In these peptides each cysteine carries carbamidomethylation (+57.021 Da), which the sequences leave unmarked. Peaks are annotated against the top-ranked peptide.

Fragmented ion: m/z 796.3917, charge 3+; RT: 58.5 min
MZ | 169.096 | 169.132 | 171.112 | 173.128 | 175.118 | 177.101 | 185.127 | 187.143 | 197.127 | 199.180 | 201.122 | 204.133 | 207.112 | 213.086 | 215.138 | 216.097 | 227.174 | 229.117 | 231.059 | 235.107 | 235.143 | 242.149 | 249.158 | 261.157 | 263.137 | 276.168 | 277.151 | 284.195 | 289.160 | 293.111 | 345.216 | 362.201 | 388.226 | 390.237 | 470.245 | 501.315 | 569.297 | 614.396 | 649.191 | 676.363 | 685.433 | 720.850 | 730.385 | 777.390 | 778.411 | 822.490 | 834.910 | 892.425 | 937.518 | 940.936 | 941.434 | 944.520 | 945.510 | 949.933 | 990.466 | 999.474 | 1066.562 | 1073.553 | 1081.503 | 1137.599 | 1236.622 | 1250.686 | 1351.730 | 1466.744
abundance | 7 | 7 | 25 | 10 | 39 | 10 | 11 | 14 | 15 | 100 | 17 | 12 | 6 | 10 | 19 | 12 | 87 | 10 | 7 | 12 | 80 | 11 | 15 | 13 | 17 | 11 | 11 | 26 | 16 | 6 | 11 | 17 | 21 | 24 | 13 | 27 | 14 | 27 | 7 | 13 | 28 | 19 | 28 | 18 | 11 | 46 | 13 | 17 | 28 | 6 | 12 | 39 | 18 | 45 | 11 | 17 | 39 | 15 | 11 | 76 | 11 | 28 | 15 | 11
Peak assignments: 175.12 (y1), 289.16 (y2), 388.23 (y3), 501.32 (y4), 614.40 (y5), 685.43 (y6), 822.49 (y7), 937.52 (y8), 1066.56 (y9), 1137.60 (y10), 569.30 (y10²⁺), 1250.69 (y11), 1351.73 (y12), 676.36 (y12²⁺), 1466.74 (y13), 777.39 (y14²⁺), 834.91 (y15²⁺), 892.43 (y16²⁺), 949.93 (y17²⁺), 999.47 (y18²⁺), 227.17 (b2), 390.24 (b3), 940.94 (y17-H2O²⁺), 990.47 (y18-H2O²⁺), 199.18 (a2), 185.13 (int(LA)), 187.14 (int(TL-CO)), 197.13 (int(TL-H2O)), 215.14 (int(TL)), 231.06 (int(DD)), 235.14 (int(YV-CO)), 249.16 (int(LY-CO)), 263.14 (int(YV)), 277.15 (int(LY)), 941.43 (y17-H2O²⁺ isotope)
Match: LLYVDDDSDTLAEDHALLVNR [strong]
Modifications: none
Formula: C103H163N27O38
Calculated monoisotopic mass: 2386.1652 Da
Precursor mass error: -5.0 ppm
Bond coverage: 19 of 20
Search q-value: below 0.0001
Protein match: Uncharacterized protein (PHATRDRAFT_47590, B7G469)
Position in protein: 483-503
Species: Phaeodactylum tricornutum
Observed mass: 2386.153 Da
Order not shown by the fragments: none

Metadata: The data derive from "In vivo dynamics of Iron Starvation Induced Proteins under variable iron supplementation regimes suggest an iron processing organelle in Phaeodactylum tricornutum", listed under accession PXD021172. Source organism: Phaeodactylum tricornutum. Experimental condition: material: cells. Digestion: trypsin. Instrument: Q Exactive Plus.